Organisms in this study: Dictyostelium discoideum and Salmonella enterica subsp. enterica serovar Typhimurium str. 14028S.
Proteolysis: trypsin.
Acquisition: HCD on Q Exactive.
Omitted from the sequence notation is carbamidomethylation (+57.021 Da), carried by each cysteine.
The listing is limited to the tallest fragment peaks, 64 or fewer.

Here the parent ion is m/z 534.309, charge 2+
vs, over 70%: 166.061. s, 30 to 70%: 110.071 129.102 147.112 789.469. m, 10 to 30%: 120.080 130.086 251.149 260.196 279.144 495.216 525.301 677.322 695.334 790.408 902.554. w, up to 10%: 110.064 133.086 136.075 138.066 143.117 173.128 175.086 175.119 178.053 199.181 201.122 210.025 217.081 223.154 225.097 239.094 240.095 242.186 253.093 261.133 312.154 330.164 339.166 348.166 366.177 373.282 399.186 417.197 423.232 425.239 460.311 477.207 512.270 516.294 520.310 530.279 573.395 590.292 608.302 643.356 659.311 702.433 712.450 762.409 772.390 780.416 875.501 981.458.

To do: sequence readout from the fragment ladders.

The precursor has m/z 534.309 and charge 2+, which gives a neutral mass of 1066.603 Da.

y series, C-terminal residue first, counted from water plus a proton (19.018):
y1 147.112: +128.094 = K
y2 260.196: +113.084 = L/I
y3 373.282: +113.086 = L/I
y4 460.311: +87.029 = S
y5 573.395: +113.084 = L/I
y6 702.433: +129.038 = E
y7 789.469: +87.036 = S
y8 902.554: +113.085 = L/I
End of the y ladder to MH+: 165.06 = H with the terminal +27.99

Stepping through the b ions from the N-terminus, beginning from a proton (1.007):
b1 166.061: +165.054 = H with the terminal +27.99
b2 279.144: +113.083 = L/I
b3 366.177: +87.033 = S
b4 495.216: +129.039 = E
b5 608.302: +113.086 = L/I
b6 695.334: +87.032 = S
From the last b ion to the whole peptide (MH+, less water): 354.27 = unidentified residues

The matched peptide is [Formyl]-HLSEISLLK, calculated mass 1066.602 Da. Caveat: nothing in these steps tells L from I.

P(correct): 90%
Peaks accounted for:
b1: 166.06
immonium H: 110.07
y7: 789.47
y1: 147.11
y1-H2O: 129.10
precursor-H2O++: 525.30
y1-NH3: 130.09
b6-H2O: 677.32
b2: 279.14
a2: 251.15
y2: 260.20
y8: 902.55
b4: 495.22
b7-H2O: 790.41
b6: 695.33
b4-H2O: 477.21
y5: 573.40
b5: 608.30
y6: 702.43
y4: 460.31
b3: 366.18
y2-H2O: 242.19
a1: 138.07
int LSE: 330.16
int LS: 201.12
y3: 373.28
int SEIS: 417.20
b5-H2O: 590.29
int LSE-H2O: 312.15
b2-H2O: 261.13
b6-H2O++: 339.17
int SE: 217.08
int LS-CO: 173.13